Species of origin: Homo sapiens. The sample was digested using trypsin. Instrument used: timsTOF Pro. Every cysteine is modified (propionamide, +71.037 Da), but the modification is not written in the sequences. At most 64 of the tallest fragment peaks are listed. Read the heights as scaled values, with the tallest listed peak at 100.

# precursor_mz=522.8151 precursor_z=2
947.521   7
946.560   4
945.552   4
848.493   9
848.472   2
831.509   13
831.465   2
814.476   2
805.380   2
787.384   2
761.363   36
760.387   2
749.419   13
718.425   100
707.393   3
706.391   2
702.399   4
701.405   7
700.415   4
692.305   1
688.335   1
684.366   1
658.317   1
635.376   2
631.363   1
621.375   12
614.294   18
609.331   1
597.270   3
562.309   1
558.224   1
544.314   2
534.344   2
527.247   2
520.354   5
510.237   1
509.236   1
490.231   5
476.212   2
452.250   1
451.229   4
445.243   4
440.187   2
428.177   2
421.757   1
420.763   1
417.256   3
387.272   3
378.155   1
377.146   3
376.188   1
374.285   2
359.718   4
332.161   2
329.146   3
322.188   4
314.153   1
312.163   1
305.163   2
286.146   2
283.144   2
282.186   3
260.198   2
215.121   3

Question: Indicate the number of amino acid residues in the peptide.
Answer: It contains 9 residues.

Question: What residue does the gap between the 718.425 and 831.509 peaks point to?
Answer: The peaks are 113.084 apart, matching leucine or isoleucine (L/I) with residue mass 113.084.

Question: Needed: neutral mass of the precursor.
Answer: Using (m/z − 1.00728) × 2, the mass is 1043.616 Da.

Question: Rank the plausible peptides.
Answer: VNIPSFIVR, 0.99

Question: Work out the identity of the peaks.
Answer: y(3) +IVR = 387.27, y(4) +F = 534.34, y(5) +S = 621.38, y(6) +P = 718.43, y(6)++ = 359.72, y(7) +I = 831.51, y(8) +N = 945.55, y(6)-H2O = 700.42, y(6)-NH3 = 701.41, y(7)-NH3 = 814.48, PSF-H2O internal = 314.15, PSF internal = 332.16, IPSF internal = 445.24, PSFIV internal = 544.31, y(8) 13C = 946.56

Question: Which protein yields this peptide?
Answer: Small ribosomal subunit protein uS4 (RPS9, P46781), residues 142 to 150.